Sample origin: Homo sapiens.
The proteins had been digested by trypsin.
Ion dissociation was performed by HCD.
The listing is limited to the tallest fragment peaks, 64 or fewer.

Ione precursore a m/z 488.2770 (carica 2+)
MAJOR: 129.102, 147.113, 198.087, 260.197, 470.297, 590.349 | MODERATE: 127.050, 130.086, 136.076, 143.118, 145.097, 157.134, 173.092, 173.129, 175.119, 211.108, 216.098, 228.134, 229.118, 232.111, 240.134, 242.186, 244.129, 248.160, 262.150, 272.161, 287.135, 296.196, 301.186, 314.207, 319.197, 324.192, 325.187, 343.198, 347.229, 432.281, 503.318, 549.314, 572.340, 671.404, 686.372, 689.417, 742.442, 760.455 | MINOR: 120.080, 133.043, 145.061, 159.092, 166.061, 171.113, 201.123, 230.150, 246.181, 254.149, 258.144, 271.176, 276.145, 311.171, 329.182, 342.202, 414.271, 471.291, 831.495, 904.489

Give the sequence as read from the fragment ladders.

The neutral mass is 974.539 Da for the 2+ precursor at m/z 488.2770.

Take water plus a proton (19.018) as the start and read the y series from the C-terminus:
y1 147.113: +128.095 = K
y2 248.160: +101.047 = T
y3 319.197: +71.037 = A
y4 432.281: +113.084 = L/I
y5 503.318: +71.037 = A
y6 590.349: +87.031 = S
y7 689.417: +99.068 = V
y8 760.455: +71.038 = A
y9 831.495: +71.040 = A
Step from the final y ion to the whole peptide (MH+): 144.05 = possibly G + S

b series, N-terminal residue first, counted from a proton (1.007):
b 145.061: +144.054 = possibly G + S
b 216.098: +71.037 = A
b 287.135: +71.037 = A

From these steps alone: <gap 144.054>AAVSALATK. Read L as L or I.

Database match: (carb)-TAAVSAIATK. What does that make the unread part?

- (carb)-T: calculated 144.053, observed 144.054
Peptide mass: 974.540 Da (calculated).

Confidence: 99%
Marked peaks: 147.11 [y1] | 248.16 [y2] | 319.20 [y3] | 432.28 [y4] | 503.32 [y5] | 590.35 [y6] | 689.42 [y7] | 760.46 [y8] | 831.50 [y9] | 145.06 [b1] | 216.10 [b2] | 287.14 [b3] | 129.10 [y1-H2O] | 130.09 [y1-NH3] | 230.15 [y2-H2O] | 301.19 [y3-H2O] | 414.27 [y4-H2O] | 572.34 [y6-H2O] | 671.40 [y7-H2O] | 742.44 [y8-H2O] | 198.09 [b2-H2O] | 143.12 [AV-CO internal] | 145.10 [AT-CO internal] | 171.11 [AV internal] | 173.09 [AT internal] | 240.13 [AVS-H2O internal] | 254.15 [SAI-H2O internal] | 258.14 [AVS internal] | 272.16 [SAI internal] | 329.18 [AAVS internal] | 343.20 [SAIA internal]